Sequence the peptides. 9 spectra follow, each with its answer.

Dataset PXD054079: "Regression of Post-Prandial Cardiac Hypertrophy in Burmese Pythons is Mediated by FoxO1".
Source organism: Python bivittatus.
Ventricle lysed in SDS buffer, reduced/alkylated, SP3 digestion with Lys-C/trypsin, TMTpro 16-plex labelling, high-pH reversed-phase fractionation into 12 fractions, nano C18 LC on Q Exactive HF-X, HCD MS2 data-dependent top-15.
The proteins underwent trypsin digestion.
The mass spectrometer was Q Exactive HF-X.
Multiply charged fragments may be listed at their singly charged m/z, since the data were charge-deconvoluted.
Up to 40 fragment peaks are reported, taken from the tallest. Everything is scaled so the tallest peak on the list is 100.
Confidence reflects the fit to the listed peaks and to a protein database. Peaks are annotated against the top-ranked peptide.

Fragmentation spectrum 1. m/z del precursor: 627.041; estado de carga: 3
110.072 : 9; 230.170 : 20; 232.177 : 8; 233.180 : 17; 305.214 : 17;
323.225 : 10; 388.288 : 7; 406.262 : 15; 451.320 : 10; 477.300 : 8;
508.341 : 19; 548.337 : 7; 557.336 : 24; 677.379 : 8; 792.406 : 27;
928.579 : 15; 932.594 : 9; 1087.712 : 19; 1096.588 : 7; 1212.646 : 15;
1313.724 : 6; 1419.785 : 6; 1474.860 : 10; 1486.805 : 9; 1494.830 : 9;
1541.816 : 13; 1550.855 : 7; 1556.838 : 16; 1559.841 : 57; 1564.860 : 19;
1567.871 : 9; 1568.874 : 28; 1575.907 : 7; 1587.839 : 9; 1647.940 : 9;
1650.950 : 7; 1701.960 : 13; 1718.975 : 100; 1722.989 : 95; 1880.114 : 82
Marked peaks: 451.320 = y1 +K(tmtpro), 508.341 = y2 +G, 1087.712 = y4 +FK(tmtpro), 406.262 = b1 +(tmtpro)-T, 477.300 = b2 +A, 548.337 = b3 +A, 677.379 = b4 +E, 792.406 = b5 +D, 305.214 = tag ion
Ranked matches:
1) (tmtpro)-TAAEDFK(tmtpro)GK(tmtpro) (90%)

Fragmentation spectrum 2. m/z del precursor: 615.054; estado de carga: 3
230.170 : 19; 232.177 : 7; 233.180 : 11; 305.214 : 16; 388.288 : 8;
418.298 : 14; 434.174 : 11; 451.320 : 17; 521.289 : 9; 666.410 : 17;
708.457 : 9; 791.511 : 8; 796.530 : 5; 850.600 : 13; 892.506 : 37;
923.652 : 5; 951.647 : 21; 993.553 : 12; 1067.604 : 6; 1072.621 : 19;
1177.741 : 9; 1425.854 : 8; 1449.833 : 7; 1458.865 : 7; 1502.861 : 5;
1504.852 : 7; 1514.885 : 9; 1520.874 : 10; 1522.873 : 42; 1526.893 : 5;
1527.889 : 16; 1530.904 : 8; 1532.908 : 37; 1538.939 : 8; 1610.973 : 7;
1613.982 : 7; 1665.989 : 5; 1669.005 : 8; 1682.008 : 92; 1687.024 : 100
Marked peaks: 451.320 = y1 +K(tmtpro), 666.410 = y3 +SQ, 892.506 = y5 +PE, 993.553 = y6 +T, 1425.854 = y7 +K(tmtpro), 418.298 = b1 +(tmtpro)-L, 850.600 = b2 +K(tmtpro), 951.647 = b3 +T, 1177.741 = b5 +PE, 923.652 = a3, 305.214 = tag ion
Ranked matches:
1) (tmtpro)-LK(tmtpro)TPESQK(tmtpro) (99%)

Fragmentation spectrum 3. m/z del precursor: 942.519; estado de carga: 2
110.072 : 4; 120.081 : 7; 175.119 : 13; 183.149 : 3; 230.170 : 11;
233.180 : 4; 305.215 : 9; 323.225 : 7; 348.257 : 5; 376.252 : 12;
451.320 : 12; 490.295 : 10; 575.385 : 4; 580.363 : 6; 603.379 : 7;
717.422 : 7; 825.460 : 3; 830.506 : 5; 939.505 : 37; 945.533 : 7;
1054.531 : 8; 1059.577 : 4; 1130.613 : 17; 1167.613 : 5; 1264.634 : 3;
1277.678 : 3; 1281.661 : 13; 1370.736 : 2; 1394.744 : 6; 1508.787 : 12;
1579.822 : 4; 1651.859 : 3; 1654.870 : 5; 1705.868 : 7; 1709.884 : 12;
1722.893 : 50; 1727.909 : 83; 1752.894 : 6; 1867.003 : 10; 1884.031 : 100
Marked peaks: 175.119 = y1 +R, 825.460 = y7, 939.505 = y8 +N, 1054.531 = y9 +D, 1167.613 = y10 +I, 1281.661 = y11 +N, 1394.744 = y12 +I, 1508.787 = y13 +N, 376.252 = b1 +(tmtpro)-A, 490.295 = b2 +N, 603.379 = b3 +I, 717.422 = b4 +N, 830.506 = b5 +I, 945.533 = b6 +D, 1059.577 = b7 +N, 1130.613 = b8 +A, 1277.678 = b9 +F, 1264.634 = y11-NH3, 348.257 = a1, 575.385 = a3, 1884.031 = parent, 120.081 = imm(F), 305.215 = tag ion
Ranked matches:
1) (tmtpro)-ANINIDNAFFTLAR (99%)

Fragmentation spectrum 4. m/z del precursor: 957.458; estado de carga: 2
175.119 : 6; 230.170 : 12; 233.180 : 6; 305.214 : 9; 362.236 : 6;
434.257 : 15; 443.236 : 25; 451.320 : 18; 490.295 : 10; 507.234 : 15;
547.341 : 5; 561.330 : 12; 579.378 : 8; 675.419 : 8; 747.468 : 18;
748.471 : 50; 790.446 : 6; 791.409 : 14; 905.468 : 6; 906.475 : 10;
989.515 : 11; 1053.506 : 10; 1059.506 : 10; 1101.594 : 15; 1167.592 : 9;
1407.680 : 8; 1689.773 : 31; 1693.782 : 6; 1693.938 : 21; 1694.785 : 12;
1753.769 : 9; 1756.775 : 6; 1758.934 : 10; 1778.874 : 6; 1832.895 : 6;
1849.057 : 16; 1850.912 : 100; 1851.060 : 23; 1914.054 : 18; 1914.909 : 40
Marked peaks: 175.119 = y1 +R, 507.234 = y4 +AM(ox)N, 434.257 = b1 +(tmtpro)-E, 547.341 = b2 +L, 791.409 = b4 +ED, 1407.680 = b10, 443.236 = y4-CH4SO, 1059.506 = y10-CH4SO, 305.214 = tag ion
Ranked matches:
1) (tmtpro)-ELEDVTETADAM(ox)NR (90%)

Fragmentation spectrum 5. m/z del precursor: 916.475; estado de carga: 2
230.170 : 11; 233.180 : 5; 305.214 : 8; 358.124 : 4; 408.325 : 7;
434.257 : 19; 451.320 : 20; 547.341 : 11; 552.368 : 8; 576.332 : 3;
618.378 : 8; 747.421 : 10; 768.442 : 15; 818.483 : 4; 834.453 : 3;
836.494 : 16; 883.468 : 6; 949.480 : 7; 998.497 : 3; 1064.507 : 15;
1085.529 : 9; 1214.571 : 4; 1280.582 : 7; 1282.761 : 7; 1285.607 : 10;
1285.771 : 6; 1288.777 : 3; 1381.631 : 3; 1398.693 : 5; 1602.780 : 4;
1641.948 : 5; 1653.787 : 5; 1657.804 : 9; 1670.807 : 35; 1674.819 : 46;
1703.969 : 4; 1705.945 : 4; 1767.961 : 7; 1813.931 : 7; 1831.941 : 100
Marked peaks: 451.320 = y1 +K(tmtpro), 552.368 = y2 +T, 768.442 = y4 +SE, 883.468 = y5 +D, 998.497 = y6 +D, 1085.529 = y7 +S, 1214.571 = y8 +E, 1285.607 = y9 +A, 1398.693 = y10 +I, 434.257 = b1 +(tmtpro)-E, 547.341 = b2 +I, 618.378 = b3 +A, 747.421 = b4 +E, 834.453 = b5 +S, 949.480 = b6 +D, 1064.507 = b7 +D, 1280.582 = b9 +SE, 1381.631 = b10 +T, 1831.941 = parent, 305.214 = tag ion
Ranked matches:
1) (tmtpro)-EIAESDDSETK(tmtpro) (99%)

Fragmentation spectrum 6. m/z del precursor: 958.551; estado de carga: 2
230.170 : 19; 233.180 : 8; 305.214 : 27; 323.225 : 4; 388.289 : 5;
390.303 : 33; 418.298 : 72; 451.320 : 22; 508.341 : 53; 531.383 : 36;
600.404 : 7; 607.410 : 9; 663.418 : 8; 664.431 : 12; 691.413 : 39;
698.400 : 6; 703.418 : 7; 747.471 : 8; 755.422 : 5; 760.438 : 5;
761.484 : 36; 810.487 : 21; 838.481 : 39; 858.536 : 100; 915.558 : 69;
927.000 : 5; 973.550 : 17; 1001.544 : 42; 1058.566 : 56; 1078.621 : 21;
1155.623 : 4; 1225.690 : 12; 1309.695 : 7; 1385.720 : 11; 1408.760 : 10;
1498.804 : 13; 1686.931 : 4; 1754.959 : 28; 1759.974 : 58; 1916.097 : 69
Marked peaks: 451.320 = y1 +K(tmtpro), 508.341 = y2 +G, 607.410 = y3 +V, 664.431 = y4 +G, 761.484 = y5 +P, 858.536 = y6 +P, 915.558 = y7 +G, 1078.621 = y8 +Y, 1225.690 = y9 +F, 1385.720 = y10 +C(cam), 1498.804 = y11 +L, 418.298 = b1 +(tmtpro)-I, 531.383 = b2 +L, 691.413 = b3 +C(cam), 838.481 = b4 +F, 1001.544 = b5 +Y, 1058.566 = b6 +G, 1155.623 = b7 +P, 1309.695 = b9 +PG, 1408.760 = b10 +V, 390.303 = a1, 663.418 = a3, 810.487 = a4, 973.550 = a5, 1916.097 = parent, 305.214 = tag ion
Ranked matches:
1) (tmtpro)-ILC(cam)FYGPPGVGK(tmtpro) (99%)

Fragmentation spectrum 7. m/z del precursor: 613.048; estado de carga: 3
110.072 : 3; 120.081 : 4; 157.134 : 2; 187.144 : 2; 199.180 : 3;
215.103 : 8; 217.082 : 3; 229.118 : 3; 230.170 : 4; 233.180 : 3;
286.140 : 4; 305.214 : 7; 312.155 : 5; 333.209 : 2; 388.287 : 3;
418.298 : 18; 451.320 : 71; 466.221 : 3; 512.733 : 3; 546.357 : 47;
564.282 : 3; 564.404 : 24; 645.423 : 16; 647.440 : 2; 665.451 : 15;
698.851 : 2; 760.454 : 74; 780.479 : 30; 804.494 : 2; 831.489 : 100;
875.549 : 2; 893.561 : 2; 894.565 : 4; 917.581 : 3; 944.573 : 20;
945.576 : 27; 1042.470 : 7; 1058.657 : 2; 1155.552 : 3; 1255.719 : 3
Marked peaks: 451.320 = y1 +K(tmtpro), 564.404 = y2 +L, 665.451 = y3 +T, 780.479 = y4 +D, 893.561 = y5 +I, 418.298 = b1 +(tmtpro)-L, 546.357 = b2 +Q, 645.423 = b3 +V, 760.454 = b4 +D, 831.489 = b5 +A, 944.573 = b6 +L, 647.440 = y3-H2O, 875.549 = y5-H2O, 1255.719 = b9-H2O, 215.103 = int. VD, 217.082 = int. DT, 229.118 = int. ID, 286.140 = int. VDA, 305.214 = tag ion
Ranked matches:
1) (tmtpro)-LQVDALIDTLK(tmtpro) (99%)

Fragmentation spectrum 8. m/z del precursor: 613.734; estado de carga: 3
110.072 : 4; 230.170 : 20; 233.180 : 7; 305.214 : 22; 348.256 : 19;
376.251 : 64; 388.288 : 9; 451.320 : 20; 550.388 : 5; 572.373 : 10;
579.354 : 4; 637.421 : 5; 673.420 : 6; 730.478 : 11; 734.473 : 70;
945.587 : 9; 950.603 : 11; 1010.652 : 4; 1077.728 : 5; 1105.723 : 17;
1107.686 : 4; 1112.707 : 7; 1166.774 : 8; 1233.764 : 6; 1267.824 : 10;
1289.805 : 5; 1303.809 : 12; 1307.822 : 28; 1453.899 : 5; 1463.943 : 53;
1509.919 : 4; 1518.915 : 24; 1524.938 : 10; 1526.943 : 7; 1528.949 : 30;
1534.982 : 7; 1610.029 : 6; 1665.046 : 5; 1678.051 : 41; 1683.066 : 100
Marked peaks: 451.320 = y1 +K(tmtpro), 550.388 = y2 +V, 637.421 = y3 +S, 734.473 = y4 +P, 1166.774 = y5 +K(tmtpro), 1267.824 = y6 +T, 1463.943 = y8 +PV, 376.251 = b1 +(tmtpro)-A, 572.373 = b3 +PV, 673.420 = b4 +T, 1105.723 = b5 +K(tmtpro), 1289.805 = b7 +PS, 348.256 = a1, 1077.728 = a5, 730.478 = int. PVTK(tmtpro), 305.214 = tag ion
Ranked matches:
1) (tmtpro)-APVTK(tmtpro)PSVK(tmtpro) (99%)

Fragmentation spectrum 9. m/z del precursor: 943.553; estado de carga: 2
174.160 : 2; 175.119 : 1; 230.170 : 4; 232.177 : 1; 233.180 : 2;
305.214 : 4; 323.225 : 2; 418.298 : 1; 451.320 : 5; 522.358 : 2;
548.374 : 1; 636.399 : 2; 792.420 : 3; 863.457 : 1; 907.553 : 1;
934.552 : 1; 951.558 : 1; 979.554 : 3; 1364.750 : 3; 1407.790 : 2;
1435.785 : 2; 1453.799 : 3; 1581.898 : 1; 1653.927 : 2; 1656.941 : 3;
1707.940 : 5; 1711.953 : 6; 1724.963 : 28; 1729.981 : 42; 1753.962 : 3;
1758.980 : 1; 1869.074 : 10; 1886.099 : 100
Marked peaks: 451.320 = y1 +K(tmtpro), 522.358 = y2 +A, 636.399 = y3 +N, 907.553 = y6 +ASL, 418.298 = b1 +(tmtpro)-L, 979.554 = b5, 1364.750 = b9, 1435.785 = b10 +A, 951.558 = a5, 1407.790 = a10, 934.552 = parent-H2O++, 1886.099 = parent, 305.214 = tag ion
Ranked matches:
1) (tmtpro)-LREFEASLNAK(tmtpro) (90%)